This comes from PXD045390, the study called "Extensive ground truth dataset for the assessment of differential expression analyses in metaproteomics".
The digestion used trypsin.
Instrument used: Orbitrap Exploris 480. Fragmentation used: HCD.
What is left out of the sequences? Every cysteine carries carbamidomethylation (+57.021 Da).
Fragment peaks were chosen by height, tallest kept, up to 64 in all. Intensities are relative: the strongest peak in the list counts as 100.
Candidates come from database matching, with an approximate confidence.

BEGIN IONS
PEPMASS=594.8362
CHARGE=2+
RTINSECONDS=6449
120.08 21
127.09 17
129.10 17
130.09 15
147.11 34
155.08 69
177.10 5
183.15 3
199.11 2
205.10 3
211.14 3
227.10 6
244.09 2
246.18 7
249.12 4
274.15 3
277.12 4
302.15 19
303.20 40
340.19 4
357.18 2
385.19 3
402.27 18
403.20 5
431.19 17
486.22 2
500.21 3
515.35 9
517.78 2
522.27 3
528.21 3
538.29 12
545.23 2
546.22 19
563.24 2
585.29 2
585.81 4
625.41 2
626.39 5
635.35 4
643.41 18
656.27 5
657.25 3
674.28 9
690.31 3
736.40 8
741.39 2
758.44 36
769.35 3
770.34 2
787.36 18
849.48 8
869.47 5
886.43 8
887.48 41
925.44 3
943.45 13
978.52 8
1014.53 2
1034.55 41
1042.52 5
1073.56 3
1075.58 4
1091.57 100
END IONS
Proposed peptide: LPELTLFAER - 0.90
Modifications: none | Theoretical neutral mass: 1187.6550 Da | Precursor error: +2.4 ppm | Share of listed intensity explained: 11% | Bonds covered: 6 of 9 | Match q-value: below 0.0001 | Neutral mass: 1187.658 Da | Residues the ladder does not order: F7-R10
Peaks accounted for: 120.08 [F immonium], 183.15 [a2], 211.14 [b2], 340.19 [b3], 522.27 [y4], 538.29 [y9++], 635.35 [y5], 736.40 [y6], 849.48 [y7], 978.52 [y8], 1075.58 [y9]